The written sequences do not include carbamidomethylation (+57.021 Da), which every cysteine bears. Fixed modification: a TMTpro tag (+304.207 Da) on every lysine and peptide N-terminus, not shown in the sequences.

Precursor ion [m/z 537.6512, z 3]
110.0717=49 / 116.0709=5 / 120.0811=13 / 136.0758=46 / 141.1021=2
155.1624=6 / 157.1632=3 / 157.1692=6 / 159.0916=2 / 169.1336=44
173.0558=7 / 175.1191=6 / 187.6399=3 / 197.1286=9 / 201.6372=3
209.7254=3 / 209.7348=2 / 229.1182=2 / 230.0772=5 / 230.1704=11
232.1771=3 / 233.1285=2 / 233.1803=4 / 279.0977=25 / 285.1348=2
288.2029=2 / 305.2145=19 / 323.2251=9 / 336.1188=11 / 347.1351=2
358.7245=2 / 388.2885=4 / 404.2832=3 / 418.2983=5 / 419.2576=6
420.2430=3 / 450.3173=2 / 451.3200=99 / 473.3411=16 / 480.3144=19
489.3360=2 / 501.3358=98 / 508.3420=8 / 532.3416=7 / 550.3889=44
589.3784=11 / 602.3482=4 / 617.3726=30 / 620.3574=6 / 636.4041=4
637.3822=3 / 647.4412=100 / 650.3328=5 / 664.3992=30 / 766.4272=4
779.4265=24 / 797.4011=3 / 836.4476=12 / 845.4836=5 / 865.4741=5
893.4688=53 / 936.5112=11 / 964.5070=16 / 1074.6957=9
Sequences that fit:
1) PVYDGGAPVK: 0.99
Modified residues: only the fixed ones
Elemental formula: C62[13C]14H121N13[15N]4O20
Error: -0.4 ppm
Matched intensity: 71%
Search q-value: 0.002
From protein: Titin (TTN, A0A9F5I8Y1)
Residues the ladder does not order: P1-V2
Labelled peaks: {"451.3200": "y1", "550.3889": "y2", "647.4412": "y3", "501.3358": "b2", "664.3992": "b3", "779.4265": "b4", "836.4476": "b5", "893.4688": "b6", "964.5070": "b7", "473.3411": "a2", "636.4041": "a3", "865.4741": "a6", "936.5112": "a7", "169.1336": "int(PV-CO)", "173.0558": "int(DG)", "197.1286": "int(PV)", "230.0772": "int(DGG)", "279.0977": "int(YD)", "336.1188": "int(YDG)", "136.0758": "immonium Y", "305.2145": "cleaved tag"}

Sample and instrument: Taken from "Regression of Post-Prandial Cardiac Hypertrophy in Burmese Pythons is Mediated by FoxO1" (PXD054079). Source organism: Python bivittatus. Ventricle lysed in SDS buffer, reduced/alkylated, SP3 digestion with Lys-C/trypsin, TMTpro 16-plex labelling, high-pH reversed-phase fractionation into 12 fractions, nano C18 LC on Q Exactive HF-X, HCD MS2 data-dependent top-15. Recorded for this sample: material: heart ventricle tissue; mixed: pooled feeding timepoints (TMT multiplex). Cleavage enzyme: trypsin. Mass spectrometer used: Q Exactive HF-X. The software merged each recognised isotope cluster into one peak at charge 1.